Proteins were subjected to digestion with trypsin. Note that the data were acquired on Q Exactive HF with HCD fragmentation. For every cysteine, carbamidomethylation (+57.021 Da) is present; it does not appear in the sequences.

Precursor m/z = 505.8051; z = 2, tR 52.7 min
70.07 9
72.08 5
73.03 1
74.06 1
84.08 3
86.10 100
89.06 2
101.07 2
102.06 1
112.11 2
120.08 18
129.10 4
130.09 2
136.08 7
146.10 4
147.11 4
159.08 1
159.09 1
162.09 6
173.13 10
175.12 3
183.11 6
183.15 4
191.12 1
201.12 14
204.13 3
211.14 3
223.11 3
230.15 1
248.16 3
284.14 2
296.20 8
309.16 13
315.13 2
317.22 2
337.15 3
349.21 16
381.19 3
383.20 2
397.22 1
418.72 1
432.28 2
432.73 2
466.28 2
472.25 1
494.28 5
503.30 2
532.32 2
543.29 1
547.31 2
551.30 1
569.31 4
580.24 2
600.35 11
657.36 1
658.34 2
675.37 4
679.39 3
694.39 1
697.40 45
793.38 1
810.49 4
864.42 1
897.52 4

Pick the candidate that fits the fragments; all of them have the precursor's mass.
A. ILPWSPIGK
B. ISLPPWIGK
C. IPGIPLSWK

B, that is, ISLPPWIGK. The b and y ion matches total 5 for A, 11 for B and 3 for C.

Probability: 99%
Annotated peaks: {"Imm-P": 70.07, "Imm-K-NH3": 84.08, "Imm-L/I": 86.10, "y1-H2O": 129.10, "y1-NH3": 130.09, "y1": 147.11, "Imm-W": 159.09, "a2": 173.13, "b2-H2O": 183.11, "int LP-CO": 183.15, "b2": 201.12, "y2": 204.13, "int LP": 211.14, "int PW": 284.14, "b3-H2O": 296.20, "y3": 317.22, "y6^2": 349.21, "int PPW": 381.19, "int PWI": 397.22, "int LPPW": 494.28, "y4": 503.30, "int PPWIG": 551.30, "y5": 600.35, "b6": 694.39, "y6": 697.40, "y7": 810.49, "y8": 897.52}